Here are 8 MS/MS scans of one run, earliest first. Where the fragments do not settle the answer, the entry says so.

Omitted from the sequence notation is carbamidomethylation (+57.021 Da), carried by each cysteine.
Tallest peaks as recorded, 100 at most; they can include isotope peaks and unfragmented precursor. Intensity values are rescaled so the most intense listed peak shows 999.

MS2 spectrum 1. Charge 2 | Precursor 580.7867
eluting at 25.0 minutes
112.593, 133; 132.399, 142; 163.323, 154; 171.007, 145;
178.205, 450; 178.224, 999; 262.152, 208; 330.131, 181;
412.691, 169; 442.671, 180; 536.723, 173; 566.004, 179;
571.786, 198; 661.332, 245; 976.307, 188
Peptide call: EAGK[GG]GGVADSR [0.60]
Identified fragments:
ion	m/z
y2	262.152
p-H2O 2+	571.786
y7	661.332

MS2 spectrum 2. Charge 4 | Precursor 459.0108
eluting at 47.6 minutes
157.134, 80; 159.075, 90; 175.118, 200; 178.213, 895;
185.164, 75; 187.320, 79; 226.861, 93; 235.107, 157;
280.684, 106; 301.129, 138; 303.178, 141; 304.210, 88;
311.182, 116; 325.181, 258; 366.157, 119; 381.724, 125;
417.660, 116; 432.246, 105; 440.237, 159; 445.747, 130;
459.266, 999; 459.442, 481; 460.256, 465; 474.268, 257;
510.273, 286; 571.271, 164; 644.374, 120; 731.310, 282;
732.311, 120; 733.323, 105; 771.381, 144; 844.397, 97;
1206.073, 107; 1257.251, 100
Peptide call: RLHNQLQELK[GG]GNIR [0.90]
Calculated monoisotopic mass: 1832.0129 Da; Intensity explained: 14%
Identified fragments:
ion	m/z
y1	175.118
b5 2+	325.181
b6 2+	381.724
b7 2+	445.747
b8 2+	510.273

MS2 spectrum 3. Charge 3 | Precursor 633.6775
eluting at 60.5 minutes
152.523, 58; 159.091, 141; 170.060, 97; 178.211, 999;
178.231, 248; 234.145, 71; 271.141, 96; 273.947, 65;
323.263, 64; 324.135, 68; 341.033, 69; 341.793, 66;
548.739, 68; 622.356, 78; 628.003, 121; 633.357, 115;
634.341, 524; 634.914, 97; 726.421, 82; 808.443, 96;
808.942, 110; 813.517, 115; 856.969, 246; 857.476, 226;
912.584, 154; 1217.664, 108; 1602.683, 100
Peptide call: WPGDILAYKEHLK[GG]SK [0.75]; alternatively WPGDILAYK[GG]EHLKSK [0.15]
Too few site-determining ions to place the modification firmly.
Identified fragments under the best match:
ion	m/z
W immonium	159.091
y2	234.145
p-NH3 3+	628.003
y5	726.421
y13 2+	808.443
y13 2+ isotope	808.942
y14 2+	856.969
y14 2+ isotope	857.476
y9	1217.664

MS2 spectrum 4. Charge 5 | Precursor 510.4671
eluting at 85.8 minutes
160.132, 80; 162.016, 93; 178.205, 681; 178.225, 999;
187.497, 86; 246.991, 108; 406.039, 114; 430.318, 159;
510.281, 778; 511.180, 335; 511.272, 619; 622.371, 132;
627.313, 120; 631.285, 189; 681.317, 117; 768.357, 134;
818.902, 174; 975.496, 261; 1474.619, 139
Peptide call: LGVDTIAK[GG]YLDNIHLHPEEEK [0.60]
Identified fragments:
ion	m/z
y5	631.285
y6	768.357
y13 2+	818.902
y15 2+	975.496

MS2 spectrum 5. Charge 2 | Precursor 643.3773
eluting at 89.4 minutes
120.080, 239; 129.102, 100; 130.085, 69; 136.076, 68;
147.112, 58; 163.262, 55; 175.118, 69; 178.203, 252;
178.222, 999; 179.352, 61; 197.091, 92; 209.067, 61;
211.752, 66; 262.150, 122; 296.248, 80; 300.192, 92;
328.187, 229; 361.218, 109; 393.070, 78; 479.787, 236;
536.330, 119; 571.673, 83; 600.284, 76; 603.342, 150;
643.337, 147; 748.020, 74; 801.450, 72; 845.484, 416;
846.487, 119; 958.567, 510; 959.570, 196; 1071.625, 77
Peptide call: [Acetyl]-TAIIK[GG]EIVSR [0.99]
Calculated monoisotopic mass: 1284.7402 Da; Intensity explained: 48%
Identified fragments:
ion	m/z
y1	175.118
b2-H2O	197.091
y2	262.150
a3	300.192
b3	328.187
y3	361.218
y7 2+	479.787
y8 2+	536.330
y5	603.342
y6	845.484
y6 isotope	846.487
y7	958.567
y7 isotope	959.570

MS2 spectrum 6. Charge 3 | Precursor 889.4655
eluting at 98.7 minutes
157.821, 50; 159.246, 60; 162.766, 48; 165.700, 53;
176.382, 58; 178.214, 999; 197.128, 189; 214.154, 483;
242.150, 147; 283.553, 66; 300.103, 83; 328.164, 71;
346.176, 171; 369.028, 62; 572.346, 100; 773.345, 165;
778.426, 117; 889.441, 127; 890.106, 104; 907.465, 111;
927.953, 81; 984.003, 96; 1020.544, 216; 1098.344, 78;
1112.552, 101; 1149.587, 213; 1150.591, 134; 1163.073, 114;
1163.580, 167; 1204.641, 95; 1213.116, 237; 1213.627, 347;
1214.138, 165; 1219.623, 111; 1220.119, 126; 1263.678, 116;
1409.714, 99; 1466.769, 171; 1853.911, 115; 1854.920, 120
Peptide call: QIPFTILSGDQGFLELENQFK[GG]K [0.80]; alternatively QIPFTILSGDQGFLELENQFKK[GG] [0.05]
Too few site-determining ions to place the modification firmly.
Identified fragments under the best match:
ion	m/z
a2	214.154
b2	242.150
internal PFT-H2O	328.164
internal PFT	346.176
internal PFTIL	572.346
y5	778.426
y6	907.465
y16 2+	984.003
y7	1020.544
y8	1149.587
y8 isotope	1150.591
y20 2+	1213.116
y20 2+ isotope	1213.627
y20 2+ 2nd isotope	1214.138
y10	1409.714
y11	1466.769
y15	1853.911
y15 isotope	1854.920

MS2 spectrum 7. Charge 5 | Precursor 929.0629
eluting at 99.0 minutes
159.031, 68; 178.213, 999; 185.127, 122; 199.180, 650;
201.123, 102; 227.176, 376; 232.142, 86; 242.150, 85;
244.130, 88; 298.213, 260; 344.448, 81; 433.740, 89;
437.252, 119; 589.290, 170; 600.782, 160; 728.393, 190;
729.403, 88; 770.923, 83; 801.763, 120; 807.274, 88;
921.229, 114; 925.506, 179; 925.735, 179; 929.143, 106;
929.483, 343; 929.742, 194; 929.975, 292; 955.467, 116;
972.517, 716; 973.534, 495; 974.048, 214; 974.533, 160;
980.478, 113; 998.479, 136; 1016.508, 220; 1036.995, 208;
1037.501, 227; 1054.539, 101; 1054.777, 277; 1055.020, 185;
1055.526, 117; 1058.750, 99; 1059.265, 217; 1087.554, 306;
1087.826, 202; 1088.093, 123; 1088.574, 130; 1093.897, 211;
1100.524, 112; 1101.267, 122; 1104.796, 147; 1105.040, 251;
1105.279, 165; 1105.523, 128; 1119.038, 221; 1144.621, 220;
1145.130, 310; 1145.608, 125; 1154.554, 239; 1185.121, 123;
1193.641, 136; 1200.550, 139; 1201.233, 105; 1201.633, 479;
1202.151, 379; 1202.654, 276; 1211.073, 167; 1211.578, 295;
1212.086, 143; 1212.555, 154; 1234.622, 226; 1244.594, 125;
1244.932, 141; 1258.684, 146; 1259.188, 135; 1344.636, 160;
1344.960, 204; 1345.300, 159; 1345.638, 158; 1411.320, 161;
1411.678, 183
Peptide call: LIALSIDSVEDHLAWSK[GG]DINAYNCEEPTEKLPFPIIDDR [0.60]
Identified fragments:
ion	m/z
a2	199.180
b2	227.176
b3	298.213
y6	728.393
y6 isotope	729.403
y13 2+	770.923
y8	972.517
y17 2+	1036.995
y17 2+ isotope	1037.501
b18 2+	1054.539
b28 3+	1100.524
y20 2+	1211.073
y20 2+ isotope	1211.578
y20 2+ 2nd isotope	1212.086

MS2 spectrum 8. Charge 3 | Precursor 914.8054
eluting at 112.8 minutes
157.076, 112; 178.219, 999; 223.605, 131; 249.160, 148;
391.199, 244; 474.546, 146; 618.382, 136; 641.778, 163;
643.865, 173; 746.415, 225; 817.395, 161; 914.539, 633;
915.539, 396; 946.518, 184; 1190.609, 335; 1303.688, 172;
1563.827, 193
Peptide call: YINMLINDTTFLLDESLESLK[GG]R [0.90]
Calculated monoisotopic mass: 2741.3946 Da; Intensity explained: 33%
Identified fragments:
ion	m/z
a2	249.160
b3	391.199
y5	746.415
y7	946.518
y9	1190.609
y10	1303.688
y12	1563.827

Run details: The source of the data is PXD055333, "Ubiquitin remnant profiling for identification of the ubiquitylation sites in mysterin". Organism of origin: Homo sapiens. Recorded for this sample: strain: HEK293T; material: cells; genotype: mysterin RING finger mutant (H4014N) overexpression; extract: K-ε-GG ubiquitin remnant peptide enrichment. Enzymatic digestion was performed using trypsin. Instrument: Orbitrap Fusion Lumos (fragmentation by HCD).